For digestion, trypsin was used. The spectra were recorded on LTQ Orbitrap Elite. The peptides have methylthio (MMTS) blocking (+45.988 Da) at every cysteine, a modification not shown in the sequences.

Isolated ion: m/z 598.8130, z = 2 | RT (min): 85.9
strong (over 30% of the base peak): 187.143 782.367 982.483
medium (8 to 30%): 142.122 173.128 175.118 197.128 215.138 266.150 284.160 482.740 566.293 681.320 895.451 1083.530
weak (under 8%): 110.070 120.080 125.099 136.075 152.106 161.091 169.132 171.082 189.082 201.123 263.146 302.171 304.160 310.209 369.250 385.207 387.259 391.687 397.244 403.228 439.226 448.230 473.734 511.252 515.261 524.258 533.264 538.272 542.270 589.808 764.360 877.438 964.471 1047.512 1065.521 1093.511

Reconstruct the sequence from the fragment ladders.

The precursor, m/z 598.8130 with charge state 2+, has neutral mass 1195.611 Da.

y-ion series, C-terminus onward, starting at 19.018 (water plus a proton):
y1 175.118: +156.100 = R
y2 304.160: +129.042 = E
y3 403.228: +99.068 = V
y4 566.293: +163.065 = Y
y5 681.320: +115.027 = D
y6 782.367: +101.047 = T
y7 895.451: +113.084 = L/I
y8 982.483: +87.032 = S
y9 1083.530: +101.047 = T
Taking the last y ion from MH+ leaves 113.09 = L/I

b series (read from the N-terminus; start 1.007, a proton):
b2 215.138: +214.131 = possibly L/I + T
b3 302.171: +87.033 = S

The peptide that matches is LTSLTDYVER, with a calculated mass of 1195.608 Da. The masses do not tell L from I, so that choice is not read from the ladders.

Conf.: secure, 99%
Assignments: imm Y at 136.075; internal SL-CO at 173.128; y_1 at 175.118; a_2 at 187.143; b_2-H2O at 197.128; internal SL at 201.123; b_2 at 215.138; b_3-H2O at 284.160; b_3 at 302.171; y_2 at 304.160; y_6++ at 391.687; b_4-H2O at 397.244; y_3 at 403.228; y_7-H2O++ at 439.226; y_7++ at 448.230; y_8-H2O++ at 482.740; y_9-H2O++ at 533.264; y_9++ at 542.270; y_4 at 566.293; precursor-H2O++ at 589.808; y_5 at 681.320; y_6-H2O at 764.360; y_6 at 782.367; y_7-H2O at 877.438; y_7 at 895.451; y_8-H2O at 964.471; y_8 at 982.483; y_9-H2O at 1065.521; y_9 at 1083.530